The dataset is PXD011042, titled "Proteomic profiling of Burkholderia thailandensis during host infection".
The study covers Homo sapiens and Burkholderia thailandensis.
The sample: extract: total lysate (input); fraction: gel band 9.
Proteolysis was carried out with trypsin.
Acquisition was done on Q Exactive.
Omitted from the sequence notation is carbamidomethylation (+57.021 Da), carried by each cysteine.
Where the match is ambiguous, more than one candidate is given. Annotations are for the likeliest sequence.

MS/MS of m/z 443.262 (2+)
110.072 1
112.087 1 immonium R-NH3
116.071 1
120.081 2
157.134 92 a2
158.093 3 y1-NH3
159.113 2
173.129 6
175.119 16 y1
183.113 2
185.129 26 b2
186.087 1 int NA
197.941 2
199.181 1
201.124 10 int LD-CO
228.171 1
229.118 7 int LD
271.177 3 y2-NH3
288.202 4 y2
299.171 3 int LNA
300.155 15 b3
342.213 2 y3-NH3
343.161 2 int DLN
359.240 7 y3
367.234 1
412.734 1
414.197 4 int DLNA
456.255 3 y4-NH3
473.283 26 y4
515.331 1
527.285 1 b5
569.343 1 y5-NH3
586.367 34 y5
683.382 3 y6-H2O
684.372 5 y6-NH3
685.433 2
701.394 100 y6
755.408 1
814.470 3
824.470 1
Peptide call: ALDLNALR
ID confidence: near certain
Modified residues: none
Molecular formula: C38H68N12O12
Calculated monoisotopic mass: 884.5080 Da
Protein match: Vitamin B12-dependent ribonucleotide reductase (C7S16_2197, A0AAW9CWZ9)
Location: 165-172
Neutral mass: 884.509 Da
Order taken from the database: A1-L2